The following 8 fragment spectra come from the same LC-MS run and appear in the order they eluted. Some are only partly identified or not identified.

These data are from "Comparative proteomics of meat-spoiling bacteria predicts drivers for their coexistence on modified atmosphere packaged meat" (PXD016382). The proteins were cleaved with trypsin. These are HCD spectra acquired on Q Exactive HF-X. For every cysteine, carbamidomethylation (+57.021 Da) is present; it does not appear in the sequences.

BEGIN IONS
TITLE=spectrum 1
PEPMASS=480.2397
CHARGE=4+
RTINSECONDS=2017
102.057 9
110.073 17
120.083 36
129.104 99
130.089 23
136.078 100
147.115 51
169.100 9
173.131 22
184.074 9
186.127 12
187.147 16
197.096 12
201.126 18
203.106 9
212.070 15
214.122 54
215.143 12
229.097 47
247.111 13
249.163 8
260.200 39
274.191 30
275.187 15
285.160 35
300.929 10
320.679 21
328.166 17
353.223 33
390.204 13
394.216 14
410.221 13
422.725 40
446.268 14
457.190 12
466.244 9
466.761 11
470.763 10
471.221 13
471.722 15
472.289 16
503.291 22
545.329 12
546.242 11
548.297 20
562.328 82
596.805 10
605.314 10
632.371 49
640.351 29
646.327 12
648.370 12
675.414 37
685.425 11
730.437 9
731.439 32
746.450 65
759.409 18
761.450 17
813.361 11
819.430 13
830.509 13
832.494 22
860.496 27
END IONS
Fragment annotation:
ion	m/z
y1 +K	147.115
y7	819.430
y7 2+	410.221
y8 2+ +I	466.761
y9 2+ +Y	548.297
y10 2+ +N	605.314
b2 +IT	215.143
b5 +ESD	546.242
y1-H2O	129.104
y1-NH3	130.089
y10-NH3 2+	596.805
b14-H2O 2+	813.361
a2	187.147
imm(E)	102.057
imm(Y)	136.078
Candidate: ITESDYNYIN(deam)EKGDKK (fair, 80%); or something unlisted (speculative, 20%)

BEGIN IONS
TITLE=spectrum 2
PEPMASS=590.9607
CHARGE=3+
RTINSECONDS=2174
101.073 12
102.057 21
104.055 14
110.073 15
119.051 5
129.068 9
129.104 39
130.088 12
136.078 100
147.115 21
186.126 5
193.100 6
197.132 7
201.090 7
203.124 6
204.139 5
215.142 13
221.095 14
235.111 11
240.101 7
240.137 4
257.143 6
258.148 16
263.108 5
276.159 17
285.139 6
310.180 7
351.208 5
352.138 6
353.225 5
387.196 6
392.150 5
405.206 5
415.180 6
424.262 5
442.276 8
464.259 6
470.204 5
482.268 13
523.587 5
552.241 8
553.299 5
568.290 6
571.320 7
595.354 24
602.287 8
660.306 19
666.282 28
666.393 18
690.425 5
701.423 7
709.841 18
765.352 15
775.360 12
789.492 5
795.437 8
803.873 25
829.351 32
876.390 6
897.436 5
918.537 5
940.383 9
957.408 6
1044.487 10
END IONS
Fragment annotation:
ion	m/z
y1 +K	147.115
y2 +E	276.159
y3 +E	405.206
y4 +M(ox)	552.241
y5 +N	666.282
y6 +Y	829.351
y6 2+	415.180
y7 +Q	957.408
y1-H2O	129.104
y1-NH3	130.088
y2-H2O	258.148
y3-H2O	387.196
y5-CH4SO	602.287
y6-CH4SO	765.352
y7-NH3	940.383
y7-H2O 2+	470.204
b3-H2O	353.225
b4-H2O	482.268
b5-H2O	595.354
b6-H2O	666.393
b7-H2O	795.437
b13-NH3 2+	803.873
a1	102.057
a2	215.142
internal-AE	201.090
internal-KELA	442.276
imm(Q)	101.073
imm(M)	104.055
imm(Y)	136.078
Candidate: EIKELAEQYNM(ox)EEK as its M+1 isotope (good, 90%)
PTMs: oxidation on M11 | Formula: C75H120N18O29S | Explained intensity: 66% | Bonds covered: 7 of 13

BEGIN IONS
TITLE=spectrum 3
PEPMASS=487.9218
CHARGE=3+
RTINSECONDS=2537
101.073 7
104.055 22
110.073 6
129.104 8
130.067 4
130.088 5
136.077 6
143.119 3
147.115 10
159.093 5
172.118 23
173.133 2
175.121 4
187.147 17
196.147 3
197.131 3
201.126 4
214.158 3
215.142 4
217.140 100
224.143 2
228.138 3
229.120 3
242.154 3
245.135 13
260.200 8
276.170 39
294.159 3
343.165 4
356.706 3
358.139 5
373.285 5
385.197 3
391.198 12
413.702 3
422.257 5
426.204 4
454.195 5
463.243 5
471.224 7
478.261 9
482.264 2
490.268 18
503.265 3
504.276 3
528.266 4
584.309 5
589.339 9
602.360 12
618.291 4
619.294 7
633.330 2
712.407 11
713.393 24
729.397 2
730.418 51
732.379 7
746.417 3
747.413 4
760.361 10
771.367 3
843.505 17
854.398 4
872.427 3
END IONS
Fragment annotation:
ion	m/z
y1 +R	175.121
y2 +T	276.170
y3 +D	391.198
y4 +V	490.268
y5 +V	589.339
y7 +GT	747.413
b3 +VGH	294.159
b5 +YA	528.266
b7 +WG	771.367
y7-H2O	729.397
b8-H2O	854.398
a2	129.104
imm(H)	110.073
imm(Y)	136.077
imm(W)	159.093
Candidate: VGHYAWGTVVDTR as its M+1 isotope (firm, 99%)
PTMs: none | Formula: C66H97N19O19 | Explained intensity: 22% | Bonds covered: 9 of 12

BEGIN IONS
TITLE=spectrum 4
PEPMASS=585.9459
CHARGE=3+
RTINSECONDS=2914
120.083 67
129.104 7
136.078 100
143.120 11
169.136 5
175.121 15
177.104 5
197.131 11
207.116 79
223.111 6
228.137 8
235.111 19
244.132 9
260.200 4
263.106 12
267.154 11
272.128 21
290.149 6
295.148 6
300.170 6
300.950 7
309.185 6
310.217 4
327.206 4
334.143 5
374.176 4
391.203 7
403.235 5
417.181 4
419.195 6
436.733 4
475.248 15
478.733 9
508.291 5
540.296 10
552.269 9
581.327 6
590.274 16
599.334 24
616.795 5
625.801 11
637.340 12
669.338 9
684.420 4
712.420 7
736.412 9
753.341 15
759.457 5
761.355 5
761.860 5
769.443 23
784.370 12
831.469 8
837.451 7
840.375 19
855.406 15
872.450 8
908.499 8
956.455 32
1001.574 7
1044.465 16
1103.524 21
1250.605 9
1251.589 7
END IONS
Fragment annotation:
ion	m/z
y1 +R	175.121
y2 +D	290.149
y3 +I	403.235
y4 +H	540.296
y5 +E	669.338
y6 +D	784.370
y7 +A	855.406
y8 +T	956.455
y8 2+	478.733
y9 +F	1103.524
y9 2+	552.269
y10 +F	1250.605
y10 2+	625.801
y13 2+ +N(deam)GV	761.355
b2 +AY	235.111
y10-H2O 2+	616.795
a2	207.116
internal-FF-CO	267.154
internal-N(deam)GV	272.128
internal-FF	295.148
internal-N(deam)GVF	419.195
imm(F)	120.083
imm(Y)	136.078
y13 2+ isotope	761.860
Candidate: AYN(deam)GVFFTADEHIDR (good, 90%)
PTMs: deamidation on N3 | Formula: C79H110N20O26 | Explained intensity: 58% | Bonds covered: 11 of 14

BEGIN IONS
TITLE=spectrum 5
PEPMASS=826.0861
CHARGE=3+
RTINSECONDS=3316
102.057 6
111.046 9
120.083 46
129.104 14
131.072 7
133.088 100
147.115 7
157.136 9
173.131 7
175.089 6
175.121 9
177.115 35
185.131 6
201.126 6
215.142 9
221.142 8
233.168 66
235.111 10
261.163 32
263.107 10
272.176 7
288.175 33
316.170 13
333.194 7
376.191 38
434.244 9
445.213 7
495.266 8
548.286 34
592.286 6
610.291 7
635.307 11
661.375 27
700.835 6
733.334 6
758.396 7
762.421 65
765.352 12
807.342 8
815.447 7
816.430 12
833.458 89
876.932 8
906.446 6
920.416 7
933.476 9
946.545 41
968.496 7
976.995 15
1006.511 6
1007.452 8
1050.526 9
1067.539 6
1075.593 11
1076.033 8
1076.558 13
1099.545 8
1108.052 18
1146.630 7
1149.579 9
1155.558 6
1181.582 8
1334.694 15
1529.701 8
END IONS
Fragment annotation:
ion	m/z
y1 +R	175.121
y3 +GT	333.194
y4 +T	434.244
y5 +N	548.286
y6 +L	661.375
y7 +T	762.421
y8 +A	833.458
y9 +I	946.545
y10 +E	1075.593
y11 +A	1146.630
y16 2+	876.932
y17 2+ +L	933.476
y18 2+ +S	976.995
y19 2+ +F	1050.526
y20 2+ +D	1108.052
y21 2+ +F	1181.582
b2 +IF	261.163
b3 +D	376.191
b5 +FS	610.291
b9	1067.539
b12 2+ +DM(ox)A	700.835
b13 +E	1529.701
b13 2+	765.352
y3-NH3	316.170
y8-H2O	815.447
y8-NH3	816.430
y18-NH3 2+	968.496
y20-NH3 2+	1099.545
y21-CH4SO 2+	1149.579
b5-H2O	592.286
a2	233.168
internal-IA-CO	157.136
internal-SL-CO	173.131
internal-IA	185.131
internal-SL	201.126
internal-TL	215.142
internal-FS	235.111
internal-FD	263.107
imm(E)	102.057
imm(F)	120.083
Candidate: IFDFSLSKEDM(ox)AEIATLNTGTR as its M+1 isotope (firm, 99%)
PTMs: oxidation on M11 | Formula: C107H171N27O38S | Explained intensity: 68% | Bonds covered: 17 of 21

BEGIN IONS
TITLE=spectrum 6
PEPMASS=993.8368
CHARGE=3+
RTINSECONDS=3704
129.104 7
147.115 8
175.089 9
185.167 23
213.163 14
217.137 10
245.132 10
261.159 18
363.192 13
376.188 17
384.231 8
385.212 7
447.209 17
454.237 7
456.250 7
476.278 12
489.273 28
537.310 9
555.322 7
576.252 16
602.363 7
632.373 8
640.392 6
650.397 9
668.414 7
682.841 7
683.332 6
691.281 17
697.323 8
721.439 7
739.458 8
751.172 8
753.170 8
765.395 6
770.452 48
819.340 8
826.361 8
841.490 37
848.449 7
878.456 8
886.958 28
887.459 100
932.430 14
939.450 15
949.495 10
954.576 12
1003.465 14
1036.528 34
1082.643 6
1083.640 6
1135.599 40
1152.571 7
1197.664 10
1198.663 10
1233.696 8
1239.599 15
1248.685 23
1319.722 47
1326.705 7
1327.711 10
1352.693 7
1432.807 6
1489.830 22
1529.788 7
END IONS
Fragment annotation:
ion	m/z
y1 +K	147.115
y4 +YGS	454.237
y6 +DQ	697.323
y7 +E	826.361
y8 +L	939.450
y10 +NV	1152.571
y11 +S	1239.599
y12 +L	1352.693
y1-H2O	129.104
Candidate: MKDQYGTTVLQTM(ox)LLSNVLEDQYGSK as its M+1 isotope (fair, 70%); or M(ox)KDQYGTTVLQTMLLSNVLEDQYGSK as its M+1 isotope (speculative, 15%)
The peaks do not settle the modification site.

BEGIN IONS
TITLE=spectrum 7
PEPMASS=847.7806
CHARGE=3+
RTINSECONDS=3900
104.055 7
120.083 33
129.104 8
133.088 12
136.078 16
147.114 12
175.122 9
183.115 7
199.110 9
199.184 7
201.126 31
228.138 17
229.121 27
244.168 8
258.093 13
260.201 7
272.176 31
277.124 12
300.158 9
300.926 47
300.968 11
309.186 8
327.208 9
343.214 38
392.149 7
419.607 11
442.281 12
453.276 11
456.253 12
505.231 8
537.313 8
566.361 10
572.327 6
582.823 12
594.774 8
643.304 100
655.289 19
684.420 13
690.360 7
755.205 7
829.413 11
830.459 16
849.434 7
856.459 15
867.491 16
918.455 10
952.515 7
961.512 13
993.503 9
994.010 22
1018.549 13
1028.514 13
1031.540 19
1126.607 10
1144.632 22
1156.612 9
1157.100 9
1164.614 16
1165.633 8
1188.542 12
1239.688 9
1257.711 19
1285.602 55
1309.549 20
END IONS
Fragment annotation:
ion	m/z
y1 +R	175.122
y2 +P	272.176
y3 +A	343.214
y4 +V	442.281
y6 +EI	684.420
y8 +GD	856.459
y18 2+	994.010
y21 2+ +LNV	1157.100
b2 +EV	229.121
b4 +LN	456.253
b8	918.455
b9 +I	1031.540
b10 +L	1144.632
b11 +I	1257.711
y13-H2O 2+	690.360
b5-H2O	537.313
b10-H2O	1126.607
b11-H2O	1239.688
a2	201.126
internal-VLN	327.208
Candidate: EVLNVPELILIPCGNGDEIVAPR + an aluminium ion in place of three protons (+23.958 Da) (site open) (good, 90%)

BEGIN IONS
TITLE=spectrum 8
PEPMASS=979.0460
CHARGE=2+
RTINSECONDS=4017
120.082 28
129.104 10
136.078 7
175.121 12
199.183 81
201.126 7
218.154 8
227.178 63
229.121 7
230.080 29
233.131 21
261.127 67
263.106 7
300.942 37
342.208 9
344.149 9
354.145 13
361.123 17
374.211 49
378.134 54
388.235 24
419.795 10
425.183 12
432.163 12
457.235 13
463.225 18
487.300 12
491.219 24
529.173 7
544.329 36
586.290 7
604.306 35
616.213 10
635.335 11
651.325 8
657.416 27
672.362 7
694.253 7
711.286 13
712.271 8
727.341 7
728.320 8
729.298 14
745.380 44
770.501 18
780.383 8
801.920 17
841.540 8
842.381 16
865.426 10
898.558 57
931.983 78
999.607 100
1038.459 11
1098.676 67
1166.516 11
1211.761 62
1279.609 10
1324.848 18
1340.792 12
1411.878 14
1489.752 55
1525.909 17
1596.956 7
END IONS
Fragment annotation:
ion	m/z
y1 +R	175.121
y3 +NV	388.235
y4 +V	487.300
y5 +G	544.329
y6 +L	657.416
y7 +I	770.501
y8 +A	841.540
y9 +G	898.558
y10 +T	999.607
y11 +V	1098.676
y12 +L	1211.761
y13 +L	1324.848
y14 +S	1411.878
y16 +AN	1596.956
b2 +NN(deam)	230.080
b3 +M	361.123
b4 +A	432.163
b5-NH3	529.173
b6-NH3	616.213
b7-H2O	728.320
b7-NH3	729.298
b8-NH3	842.381
Candidate: NN(deam)MANSLLVTGAILGVNVR (good, 85%); or N(deam)NMANSLLVTGAILGVNVR (speculative, 10%)
The peaks do not settle the modification site.
PTMs: deamidation on N2 | Formula: C83H145N25O27S | Explained intensity: 38% | Bonds covered: 16 of 18